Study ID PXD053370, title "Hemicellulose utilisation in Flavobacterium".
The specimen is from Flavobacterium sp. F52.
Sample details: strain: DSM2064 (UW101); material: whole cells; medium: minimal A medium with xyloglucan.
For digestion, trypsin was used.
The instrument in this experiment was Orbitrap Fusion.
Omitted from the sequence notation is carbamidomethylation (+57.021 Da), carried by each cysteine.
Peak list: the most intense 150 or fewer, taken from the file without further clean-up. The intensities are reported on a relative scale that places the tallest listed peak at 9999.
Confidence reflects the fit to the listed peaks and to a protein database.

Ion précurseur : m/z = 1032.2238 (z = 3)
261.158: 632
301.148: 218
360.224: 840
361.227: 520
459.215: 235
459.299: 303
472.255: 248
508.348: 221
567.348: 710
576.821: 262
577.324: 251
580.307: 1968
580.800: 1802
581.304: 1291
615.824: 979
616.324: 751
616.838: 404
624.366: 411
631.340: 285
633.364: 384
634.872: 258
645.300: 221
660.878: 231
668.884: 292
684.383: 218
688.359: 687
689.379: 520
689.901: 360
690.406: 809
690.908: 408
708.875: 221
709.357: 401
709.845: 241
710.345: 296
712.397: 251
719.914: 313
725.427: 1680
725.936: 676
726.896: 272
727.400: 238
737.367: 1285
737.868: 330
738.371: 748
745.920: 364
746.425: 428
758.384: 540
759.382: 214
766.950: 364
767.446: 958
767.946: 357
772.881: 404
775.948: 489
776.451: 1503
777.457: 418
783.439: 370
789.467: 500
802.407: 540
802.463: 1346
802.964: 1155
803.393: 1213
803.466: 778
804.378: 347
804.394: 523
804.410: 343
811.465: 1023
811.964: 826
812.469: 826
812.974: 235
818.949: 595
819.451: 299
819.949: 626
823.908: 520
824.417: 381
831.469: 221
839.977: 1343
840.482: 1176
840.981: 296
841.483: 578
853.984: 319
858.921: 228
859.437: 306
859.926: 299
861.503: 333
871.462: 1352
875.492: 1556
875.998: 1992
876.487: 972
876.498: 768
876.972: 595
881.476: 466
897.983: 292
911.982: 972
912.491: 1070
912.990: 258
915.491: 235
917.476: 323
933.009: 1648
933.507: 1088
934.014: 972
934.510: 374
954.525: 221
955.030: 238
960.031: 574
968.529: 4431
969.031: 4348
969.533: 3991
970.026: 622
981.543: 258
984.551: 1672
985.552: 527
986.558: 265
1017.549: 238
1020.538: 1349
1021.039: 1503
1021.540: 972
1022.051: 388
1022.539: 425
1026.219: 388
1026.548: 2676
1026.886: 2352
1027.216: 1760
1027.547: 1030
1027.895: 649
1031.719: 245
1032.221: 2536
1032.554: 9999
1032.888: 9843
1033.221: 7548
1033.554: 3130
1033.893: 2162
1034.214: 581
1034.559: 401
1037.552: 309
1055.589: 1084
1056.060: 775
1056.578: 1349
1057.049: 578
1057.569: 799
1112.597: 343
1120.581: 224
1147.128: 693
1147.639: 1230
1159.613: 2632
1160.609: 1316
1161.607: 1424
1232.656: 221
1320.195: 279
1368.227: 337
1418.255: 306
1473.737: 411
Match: TNKDWLILAPILATAGADAPFINGGDVVNK
Estimated confidence: 99%
Next best: -
Mods: none; Molecular formula: C141H224N36O42; Theoretical neutral mass: 3093.6499 Da; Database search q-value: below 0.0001; Order taken from the database: T1-D4, P20-F21, G25-D26, N29-K30
Interpreted peaks:
  968.529 b19²⁺
  969.031 b19²⁺ iso1
  969.533 b19²⁺ iso2
  1026.548 precursor-NH3³⁺
  1159.613 y11
  1032.221 precursor³⁺
  1026.886 precursor-NH3³⁺ iso1
  875.998 b17²⁺ iso1
  580.307 y11²⁺
  1027.216 precursor-NH3³⁺ iso2
  725.427 b13²⁺
  984.551 b8
  933.009 b18²⁺
  875.492 b17²⁺
  1021.039 y21²⁺ iso1
  1161.607 y11 iso2
  871.462 b7
  1020.538 y21²⁺
  802.463 b15-H2O²⁺
  839.977 b16²⁺
  1160.609 y11 iso1
  737.367 y15²⁺
  1147.639 b22²⁺ iso1
  840.482 b16²⁺ iso1
  802.964 b15-H2O²⁺ iso1
  933.507 b18²⁺ iso1
  1055.589 b9
  1027.547 precursor-NH3³⁺ iso3
  811.465 b15²⁺
  615.824 y12²⁺
  934.014 b18²⁺ iso2
  1021.540 y21²⁺ iso2
  767.446 b14-NH3²⁺
  360.224 y3
  811.964 b15²⁺ iso1
  812.469 b15²⁺ iso2
  803.466 b15-H2O²⁺ iso2
  1056.060 y22²⁺
  876.498 b17²⁺ iso2
  616.324 y12²⁺ iso1
  567.348 internal PILATA
  1147.128 b22²⁺
  688.359 y7
  261.158 y2
  970.026 b19²⁺ iso3
  841.483 b16²⁺ iso3
  960.031 b19-NH3²⁺
  758.384 b6
  802.407 y8
  985.552 b8 iso1
  775.948 b14²⁺
  624.366 b11-H2O²⁺
  1473.737 y15
  772.881 y16²⁺
  1026.219 precursor-H2O³⁺
  633.364 b11²⁺
  934.510 b18²⁺ iso3
  766.950 b14-H2O²⁺
  689.901 b12²⁺
  767.946 b14-NH3²⁺ iso1
  1112.597 y23²⁺
  1368.227 b27²⁺
  737.868 y15²⁺ iso1
  459.299 y4
  840.981 b16²⁺ iso2
  631.340 y6
  986.558 b8 iso2
  576.821 b10²⁺
  577.324 b10²⁺ iso1
  472.255 internal PFIN
  459.215 b4
  812.974 b15²⁺ iso3
  915.491 y9
  858.921 y18²⁺
  645.300 b5
  831.469 b16-NH3²⁺
  1232.656 b24²⁺
  301.148 internal ATAG
  759.382 b6 iso1